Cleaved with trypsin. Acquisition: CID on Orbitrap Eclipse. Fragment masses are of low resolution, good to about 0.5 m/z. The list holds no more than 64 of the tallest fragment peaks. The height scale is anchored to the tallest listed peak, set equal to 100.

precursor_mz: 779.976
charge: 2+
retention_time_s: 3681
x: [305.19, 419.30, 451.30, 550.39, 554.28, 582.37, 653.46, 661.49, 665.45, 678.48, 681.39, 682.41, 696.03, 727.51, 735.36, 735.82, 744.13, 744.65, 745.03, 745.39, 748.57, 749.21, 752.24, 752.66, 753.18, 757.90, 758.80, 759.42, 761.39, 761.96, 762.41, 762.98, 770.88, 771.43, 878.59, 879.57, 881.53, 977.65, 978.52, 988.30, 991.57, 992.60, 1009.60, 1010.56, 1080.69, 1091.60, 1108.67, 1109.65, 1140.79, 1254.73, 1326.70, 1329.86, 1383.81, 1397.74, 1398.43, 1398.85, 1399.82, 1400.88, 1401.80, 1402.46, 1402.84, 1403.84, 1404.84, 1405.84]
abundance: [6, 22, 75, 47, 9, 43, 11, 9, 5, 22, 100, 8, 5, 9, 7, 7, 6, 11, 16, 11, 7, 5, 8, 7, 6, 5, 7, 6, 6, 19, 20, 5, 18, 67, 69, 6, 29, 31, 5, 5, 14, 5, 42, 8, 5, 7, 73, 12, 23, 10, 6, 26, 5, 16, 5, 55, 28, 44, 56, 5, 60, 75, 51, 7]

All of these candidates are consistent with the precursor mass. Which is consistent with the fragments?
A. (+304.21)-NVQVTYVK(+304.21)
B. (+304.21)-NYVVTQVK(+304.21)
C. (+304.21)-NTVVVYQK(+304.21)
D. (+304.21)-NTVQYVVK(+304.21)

B, that is, (+304.21)-NYVVTQVK(+304.21). Tally of matched b and y ions: 7 for A, 12 for B, 4 for C and 6 for D.

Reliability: 99%
Identified fragments: 451.30 y1; 550.39 y2; 678.48 y3; 878.59 y5; 977.65 y6; 1140.79 y7; 419.30 b1; 582.37 b2; 681.39 b3; 881.53 b5; 1009.60 b6; 1108.67 b7; 661.49 y3-NH3; 991.57 b6-H2O; 1091.60 b7-NH3; 554.28 a2; 653.46 a3; 1080.69 a7; 762.41 b4-H2O or y4-NH3; 771.43 precursor-H2O^2; 682.41 b3 13C; 879.57 y5 13C; 978.52 y6 13C; 1010.56 b6 13C; 1109.65 b7 13C